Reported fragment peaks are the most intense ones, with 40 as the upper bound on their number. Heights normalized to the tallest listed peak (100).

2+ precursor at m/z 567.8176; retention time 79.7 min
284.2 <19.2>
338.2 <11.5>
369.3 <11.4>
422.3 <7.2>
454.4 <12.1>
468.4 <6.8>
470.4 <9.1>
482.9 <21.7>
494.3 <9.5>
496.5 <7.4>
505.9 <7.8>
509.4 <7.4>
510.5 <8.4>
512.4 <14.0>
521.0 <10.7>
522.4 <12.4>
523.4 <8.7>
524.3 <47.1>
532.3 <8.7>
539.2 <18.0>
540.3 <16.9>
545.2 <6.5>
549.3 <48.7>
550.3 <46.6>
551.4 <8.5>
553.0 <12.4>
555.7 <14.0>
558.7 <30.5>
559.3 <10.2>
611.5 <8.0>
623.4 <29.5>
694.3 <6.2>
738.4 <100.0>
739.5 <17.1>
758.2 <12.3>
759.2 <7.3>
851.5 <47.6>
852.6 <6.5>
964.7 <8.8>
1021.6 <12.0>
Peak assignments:
y2 338.2
y3 524.3
y4 623.4
y5 738.4
y6 851.5
y7 964.7
y7^2 482.9
y8 1021.6
b3 284.2
b5 512.4
b6 611.5
b5-H2O 494.3
parent-H2O^2 558.7
y5 M+1 739.5
y6 M+1 852.6
Matches:
1. LGLLDVWYR (99%)
Precursor mass error: -2.4 ppm
Matched intensity: 54%
Backbone bonds with an ion: 7 of 8
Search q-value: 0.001
Stretches of unproven order: Y8-R9

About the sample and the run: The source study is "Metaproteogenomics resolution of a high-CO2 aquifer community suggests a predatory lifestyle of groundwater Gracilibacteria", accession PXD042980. The protein sample was treated with trypsin for digestion. Instrument and fragmentation method: LTQ Orbitrap Elite, CID. MS2 resolution: low (0.5 m/z tolerance).